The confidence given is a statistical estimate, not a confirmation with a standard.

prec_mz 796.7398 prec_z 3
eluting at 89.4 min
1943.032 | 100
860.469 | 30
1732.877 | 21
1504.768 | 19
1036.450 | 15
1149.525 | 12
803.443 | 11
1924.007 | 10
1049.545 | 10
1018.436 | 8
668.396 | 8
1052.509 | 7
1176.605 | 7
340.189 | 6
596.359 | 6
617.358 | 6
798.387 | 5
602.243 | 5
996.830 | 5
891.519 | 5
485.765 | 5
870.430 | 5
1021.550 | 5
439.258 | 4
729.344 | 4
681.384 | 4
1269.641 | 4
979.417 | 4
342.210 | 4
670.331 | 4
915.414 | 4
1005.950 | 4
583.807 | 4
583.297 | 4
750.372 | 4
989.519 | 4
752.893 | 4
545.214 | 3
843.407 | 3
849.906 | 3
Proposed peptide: VLVHFPPGDSYGMQGSVEEVLK [highly likely, 90%]
Formula: C108H166N26O33S | Precursor error: +6.0 ppm | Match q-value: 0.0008 | Protein match: Alpha-mannosidase 2C1 (MAN2C1, Q9NTJ4) | Location: 420-441 | Observed mass: 2387.198 Da | Order taken from the database: V1-F5, P6-S10, M13-Q14, S16-V17, E18-K22
Labelled peaks:
y(9)-H2O^2+: 485.765
b(5): 596.359
y(5): 617.358
y(12)^2+: 670.331
y(7): 803.443
y(8): 860.469
a(10): 1021.550
b(10): 1049.545
y(11): 1176.605
b(12): 1269.641

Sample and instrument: The sample was prepared from Homo sapiens. Conditions of this sample: material: cerebral cortex; clinical group: Alzheimer disease; extract: sarkosyl-insoluble fraction. Peptides were generated by digestion with trypsin. Mass spectrometer used: timsTOF Pro.